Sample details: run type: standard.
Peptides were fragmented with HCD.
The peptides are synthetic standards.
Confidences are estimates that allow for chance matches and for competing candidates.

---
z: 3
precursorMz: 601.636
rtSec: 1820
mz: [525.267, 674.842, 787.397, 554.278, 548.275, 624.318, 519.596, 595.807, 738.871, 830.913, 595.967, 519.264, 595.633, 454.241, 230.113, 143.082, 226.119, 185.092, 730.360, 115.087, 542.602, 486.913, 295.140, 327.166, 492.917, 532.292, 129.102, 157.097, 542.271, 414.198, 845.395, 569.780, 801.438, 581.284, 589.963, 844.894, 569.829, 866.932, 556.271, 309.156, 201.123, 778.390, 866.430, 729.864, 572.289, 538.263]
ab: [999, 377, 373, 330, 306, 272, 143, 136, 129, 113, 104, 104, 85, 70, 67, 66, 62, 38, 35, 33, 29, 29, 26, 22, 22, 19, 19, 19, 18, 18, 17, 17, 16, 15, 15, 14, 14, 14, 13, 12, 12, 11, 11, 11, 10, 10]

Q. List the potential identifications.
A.
  AASPQTGPWPSTRGFSR (99%)

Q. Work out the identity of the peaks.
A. y8++ 454.241, y10++ 595.807, y11++ 624.318, y12++ 674.842, y13++ 738.871, y14++ 787.397, y14+++ 525.267, y15++ 830.913, y15+++ 554.278, y16++ 866.430, b2+ 143.082, b3+ 230.113, b4+ 327.166, b6+ 556.271, y13-H2O++ 729.864, y13-NH3++ 730.360, y14-H2O++ 778.390, b4-H2O+ 309.156, b6-H2O+ 538.263, a2+ 115.087, precursor-H2O+++ 595.633, precursor-NH3+++ 595.967, int SP-CO 157.097, int SP 185.092, int PQ 226.119, int SPQT 414.198, y16++ isotope 866.932